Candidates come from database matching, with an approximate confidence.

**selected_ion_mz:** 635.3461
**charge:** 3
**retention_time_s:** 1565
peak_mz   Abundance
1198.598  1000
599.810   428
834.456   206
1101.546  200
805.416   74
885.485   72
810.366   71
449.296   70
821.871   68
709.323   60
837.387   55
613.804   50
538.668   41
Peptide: HVLVEKPPAQDATELEK
Conf.: 60%
Competing matches: none
Assignments: 1198.598 y11, 599.810 y11 2+, 834.456 y15 2+, 1101.546 y10

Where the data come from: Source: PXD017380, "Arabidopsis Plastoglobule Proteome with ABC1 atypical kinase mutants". This sample is of Arabidopsis thaliana origin. Conditions of this sample: strain: Col-0; time: 2.5 weeks growth; medium: soil, 16 hour photoperiod. Digestion was done with trypsin. MS instrument: Q Exactive.